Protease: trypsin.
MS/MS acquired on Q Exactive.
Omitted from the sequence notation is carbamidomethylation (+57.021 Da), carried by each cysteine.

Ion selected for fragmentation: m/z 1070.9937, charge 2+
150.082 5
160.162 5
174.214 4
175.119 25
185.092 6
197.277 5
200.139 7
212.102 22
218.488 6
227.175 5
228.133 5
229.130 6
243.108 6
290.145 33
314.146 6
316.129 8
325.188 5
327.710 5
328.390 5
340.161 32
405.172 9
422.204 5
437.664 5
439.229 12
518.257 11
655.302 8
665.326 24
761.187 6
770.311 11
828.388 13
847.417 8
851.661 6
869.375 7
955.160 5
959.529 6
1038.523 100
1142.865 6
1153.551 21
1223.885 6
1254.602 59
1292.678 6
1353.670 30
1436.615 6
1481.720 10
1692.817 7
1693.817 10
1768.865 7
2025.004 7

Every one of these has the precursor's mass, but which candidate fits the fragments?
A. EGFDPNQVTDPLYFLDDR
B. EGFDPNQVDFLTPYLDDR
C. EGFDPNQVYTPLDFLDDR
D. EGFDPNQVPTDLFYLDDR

A, peptide EGFDPNQVTDPLYFLDDR. Matched b and y ions by option: 12 for A, 8 for B, 9 for C and 9 for D.

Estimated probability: 0.99
Marked peaks:
y8: 1038.523
y10: 1254.602
y2: 290.145
int. PNQ: 340.161
y11: 1353.670
y1: 175.119
y5: 665.326
int. PN: 212.102
y9: 1153.551
y6: 828.388
int. PNQV: 439.229
y4: 518.257
b7-H2O: 770.311
y12: 1481.720
y14 iso1: 1693.817
y3: 405.172
int. PNQVTD: 655.302
b3-H2O: 316.129
b8-H2O: 869.375
int. QV-CO: 200.139
y14: 1692.817
int. NQ: 243.108
int. QV: 228.133